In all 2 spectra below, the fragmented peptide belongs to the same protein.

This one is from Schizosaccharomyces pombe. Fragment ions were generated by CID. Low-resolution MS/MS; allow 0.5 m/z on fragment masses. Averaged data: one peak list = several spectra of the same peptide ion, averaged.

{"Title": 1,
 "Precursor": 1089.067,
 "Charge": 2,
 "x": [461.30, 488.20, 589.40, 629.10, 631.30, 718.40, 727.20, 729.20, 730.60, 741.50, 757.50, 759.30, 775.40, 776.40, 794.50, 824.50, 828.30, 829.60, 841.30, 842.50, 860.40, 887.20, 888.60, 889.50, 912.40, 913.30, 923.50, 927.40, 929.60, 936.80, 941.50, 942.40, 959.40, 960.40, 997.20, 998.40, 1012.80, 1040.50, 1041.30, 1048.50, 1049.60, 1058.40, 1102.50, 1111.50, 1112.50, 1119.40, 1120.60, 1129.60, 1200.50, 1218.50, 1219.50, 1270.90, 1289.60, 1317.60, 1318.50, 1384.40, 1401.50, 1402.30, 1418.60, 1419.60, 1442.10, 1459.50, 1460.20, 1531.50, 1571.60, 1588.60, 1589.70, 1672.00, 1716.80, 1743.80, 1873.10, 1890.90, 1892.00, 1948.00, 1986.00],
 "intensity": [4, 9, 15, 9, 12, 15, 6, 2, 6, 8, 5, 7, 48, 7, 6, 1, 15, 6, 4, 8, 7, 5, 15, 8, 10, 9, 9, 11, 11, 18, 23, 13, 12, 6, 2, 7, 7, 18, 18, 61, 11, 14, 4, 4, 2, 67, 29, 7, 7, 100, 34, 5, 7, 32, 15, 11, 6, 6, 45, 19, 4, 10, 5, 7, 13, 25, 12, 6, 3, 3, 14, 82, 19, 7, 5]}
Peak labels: 488.20 [y4] | 718.40 [y6 +ET] | 775.40 [y7 +G] | 888.60 [y8 +I] | 1048.50 [y9 +C[Carbamidomethyl]] | 1119.40 [y10 +A] | 1218.50 [y11 +V] | 1317.60 [y12 +V] | 1418.60 [y13 +T] | 1716.80 [y16 +QGL] | 923.50 [y17(2+) +E] | 461.30 [b4] | 759.30 [b7 +QGL] | 860.40 [b8 +T] | 959.40 [b9 +V] | 1058.40 [b10 +V] | 1129.60 [b11 +A] | 1289.60 [b12 +C[Carbamidomethyl]] | 1459.50 [b14 +IG] | 1102.50 [y10-NH3] | 1200.50 [y11-H2O] | 1401.50 [y13-NH3] | 629.10 [b6-NH3] | 741.50 [b7-H2O] | 842.50 [b8-H2O] | 941.50 [b9-H2O] | 1040.50 [b10-H2O] | 1111.50 [b11-H2O] | 1986.00 [b19-NH3] | 589.40 [y5 or b5] | 1571.60 [b15-NH3 or y15-NH3] | 1588.60 [b15 or y15] | 776.40 [y7 isotope] | 889.50 [y8 isotope] | 960.40 [b9 isotope] | 1049.60 [y9 isotope] | 1120.60 [y10 isotope] | 1219.50 [y11 isotope] | 1318.50 [y12 isotope] | 1402.30 [y13-NH3 isotope] | 1419.60 [y13 isotope]
Putative peptide: FALEQGLTVVAC[Carbamidomethyl]IGETLAER
Certainty: 99%

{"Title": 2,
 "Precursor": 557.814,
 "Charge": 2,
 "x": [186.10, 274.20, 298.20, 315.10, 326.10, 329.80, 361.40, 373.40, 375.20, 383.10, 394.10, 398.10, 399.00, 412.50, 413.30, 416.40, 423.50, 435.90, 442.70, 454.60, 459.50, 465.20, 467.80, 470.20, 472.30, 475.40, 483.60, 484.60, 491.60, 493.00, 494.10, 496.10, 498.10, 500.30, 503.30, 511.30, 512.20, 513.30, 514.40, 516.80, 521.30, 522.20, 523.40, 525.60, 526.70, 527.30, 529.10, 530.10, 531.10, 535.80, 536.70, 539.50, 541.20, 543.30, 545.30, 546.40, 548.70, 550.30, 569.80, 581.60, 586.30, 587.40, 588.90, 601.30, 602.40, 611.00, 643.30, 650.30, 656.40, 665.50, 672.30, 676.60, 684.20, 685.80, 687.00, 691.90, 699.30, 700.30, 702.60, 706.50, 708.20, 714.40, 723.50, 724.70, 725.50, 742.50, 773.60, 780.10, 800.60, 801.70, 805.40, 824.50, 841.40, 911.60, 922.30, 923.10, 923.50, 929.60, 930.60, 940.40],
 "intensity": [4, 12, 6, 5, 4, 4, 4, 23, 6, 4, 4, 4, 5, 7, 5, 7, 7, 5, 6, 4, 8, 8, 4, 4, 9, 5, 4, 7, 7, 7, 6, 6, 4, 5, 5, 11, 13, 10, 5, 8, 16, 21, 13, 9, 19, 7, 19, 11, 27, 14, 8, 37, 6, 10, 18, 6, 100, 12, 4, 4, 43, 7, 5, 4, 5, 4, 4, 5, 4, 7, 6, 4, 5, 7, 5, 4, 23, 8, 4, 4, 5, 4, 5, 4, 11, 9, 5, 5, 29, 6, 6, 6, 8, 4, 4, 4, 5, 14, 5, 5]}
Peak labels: 274.20 [y2 +VR] | 373.40 [y3 +V] | 472.30 [y4 +V] | 586.30 [y5 +N] | 699.30 [y6 +I] | 800.60 [y7 +T] | 929.60 [y8 +E] | 522.20 [y9(2+) +N] | 186.10 [b2 +AN] | 315.10 [b3 +E] | 529.10 [b5 +TI] | 643.30 [b6 +N] | 742.50 [b7 +V] | 841.40 [b8 +V] | 398.10 [b4-H2O] | 511.30 [b5-H2O] | 512.20 [b5-NH3] | 824.50 [b8-NH3] | 923.50 [b9-NH3] | 548.70 [prec-H2O(2+)] | 587.40 [y5 isotope] | 700.30 [y6 isotope] | 801.70 [y7 isotope] | 930.60 [y8 isotope]
Putative peptide: ANETINVVVR
Certainty: 99%

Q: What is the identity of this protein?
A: Triosephosphate isomerase (tpi1, P07669).

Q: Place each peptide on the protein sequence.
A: FALEQGLTVVACIGETLAER (115-134), ANETINVVVR (136-145).

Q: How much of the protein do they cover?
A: The peptides include 30 of the 249 residues of the protein (12%).